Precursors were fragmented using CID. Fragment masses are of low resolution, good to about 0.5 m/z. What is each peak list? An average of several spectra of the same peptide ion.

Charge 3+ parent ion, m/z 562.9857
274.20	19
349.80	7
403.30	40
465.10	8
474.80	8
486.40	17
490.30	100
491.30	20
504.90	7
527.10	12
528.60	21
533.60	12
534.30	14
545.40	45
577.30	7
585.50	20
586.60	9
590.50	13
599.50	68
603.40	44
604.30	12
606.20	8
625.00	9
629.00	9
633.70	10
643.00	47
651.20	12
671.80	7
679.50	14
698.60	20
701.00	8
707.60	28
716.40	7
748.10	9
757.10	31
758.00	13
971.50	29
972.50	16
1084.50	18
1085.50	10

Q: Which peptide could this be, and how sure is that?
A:
- THLITLYELLSEVR [secure]

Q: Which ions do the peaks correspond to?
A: 274.20 (y(2)), 349.80 (y(6)-H2O(2+)), 403.30 (y(3)), 486.40 (b(8)(2+)), 490.30 (y(4)), 491.30 (y(4) iso1), 504.90 (y(8)(2+)), 590.50 (b(10)-H2O(2+)), 599.50 (b(10)(2+)), 603.40 (y(5)), 604.30 (y(5) iso1), 643.00 (b(11)(2+)), 679.50 (b(6)), 707.60 (b(12)(2+)), 748.10 (b(13)-H2O(2+)), 757.10 (b(13)(2+)), 971.50 (b(8)), 972.50 (b(8) iso1), 1084.50 (b(9)), 1085.50 (b(9) iso1)

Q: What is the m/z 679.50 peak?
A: m/z 679.50 represents b(6), namely the first 6 residues (THLITL), charge 1+.